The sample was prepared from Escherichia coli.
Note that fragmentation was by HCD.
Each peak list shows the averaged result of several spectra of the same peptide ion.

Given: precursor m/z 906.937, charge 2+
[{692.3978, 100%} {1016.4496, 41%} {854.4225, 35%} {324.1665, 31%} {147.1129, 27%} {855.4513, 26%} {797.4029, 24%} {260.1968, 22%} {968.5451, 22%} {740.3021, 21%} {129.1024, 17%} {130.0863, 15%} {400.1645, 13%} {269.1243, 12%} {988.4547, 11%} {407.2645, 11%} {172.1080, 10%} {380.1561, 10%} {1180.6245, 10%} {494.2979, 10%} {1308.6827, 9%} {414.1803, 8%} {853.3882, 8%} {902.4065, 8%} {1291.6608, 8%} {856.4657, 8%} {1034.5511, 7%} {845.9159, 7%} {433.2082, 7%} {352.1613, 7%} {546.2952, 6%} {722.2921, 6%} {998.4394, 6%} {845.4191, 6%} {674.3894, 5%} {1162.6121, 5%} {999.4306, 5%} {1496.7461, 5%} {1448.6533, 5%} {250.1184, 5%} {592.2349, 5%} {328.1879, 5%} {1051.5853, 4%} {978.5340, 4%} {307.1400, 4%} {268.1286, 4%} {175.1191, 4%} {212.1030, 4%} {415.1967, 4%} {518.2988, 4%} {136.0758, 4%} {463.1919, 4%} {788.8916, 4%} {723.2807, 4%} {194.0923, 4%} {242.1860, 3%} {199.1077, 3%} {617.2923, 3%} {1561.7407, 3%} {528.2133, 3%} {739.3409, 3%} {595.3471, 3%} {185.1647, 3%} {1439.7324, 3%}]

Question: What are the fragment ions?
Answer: 147.1129 (y1 +K); 260.1968 (y2 +L); 407.2645 (y3 +F); 494.2979 (y4 +S); 595.3471 (y5 +T); 692.3978 (y6 +P); 968.5451 (y8 +LY); 212.1030 (b3 +GGP); 269.1243 (b4 +G); 400.1645 (b5 +M); 129.1024 (y1-H2O); 130.0863 (y1-NH3); 242.1860 (y2-H2O); 674.3894 (y6-H2O); 194.0923 (b3-H2O); 199.1077 (internal-PT); 414.1803 (internal-PGMQ); 433.2082 (internal-PTSF); 546.2952 (internal-PTSFL); 136.0758 (Imm-Y)

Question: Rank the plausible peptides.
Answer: GGPGMQEM(cam)LYPTSFLK, probability 90% or GGPGMQE(cam)MLYPTSFLK, probability 5%
Too few site-determining ions to place the modification firmly.